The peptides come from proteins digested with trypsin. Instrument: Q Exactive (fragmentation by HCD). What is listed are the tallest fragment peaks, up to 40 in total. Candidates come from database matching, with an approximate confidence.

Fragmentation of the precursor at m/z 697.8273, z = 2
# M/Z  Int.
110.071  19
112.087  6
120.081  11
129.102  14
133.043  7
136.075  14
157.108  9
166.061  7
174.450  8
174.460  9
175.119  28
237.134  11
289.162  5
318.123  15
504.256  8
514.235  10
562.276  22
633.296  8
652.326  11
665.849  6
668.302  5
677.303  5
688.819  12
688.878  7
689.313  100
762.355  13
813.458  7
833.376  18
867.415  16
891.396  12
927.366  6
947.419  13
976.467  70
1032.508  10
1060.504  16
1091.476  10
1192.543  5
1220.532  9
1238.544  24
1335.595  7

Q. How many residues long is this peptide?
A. Residues: 12.

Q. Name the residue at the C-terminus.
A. R, arginine.

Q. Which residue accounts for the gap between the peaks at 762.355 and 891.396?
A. The spacing of 129.041 matches glutamate (E), whose residue mass is 129.043.

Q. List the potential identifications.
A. RFAEEAEGGLC[Carbamidomethyl]R 0.99

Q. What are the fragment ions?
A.
imm(R-NH3): 112.09
imm(F): 120.08
imm(C(cam)): 133.04
y1-H2O: 157.11
y1: 175.12
y2-NH3: 318.12
b4: 504.26
y5: 562.28
b5: 633.30
parent-H2O++: 688.82
parent-NH3++: 689.31
y7: 762.36
b7: 833.38
y8: 891.40
b9: 947.42
a10: 1032.51
b10: 1060.50
y10: 1091.48
a11: 1192.54
b11: 1220.53
y11: 1238.54

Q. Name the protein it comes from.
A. Striated muscle preferentially expressed protein kinase (SPEG, Q15772), residues 915 to 926.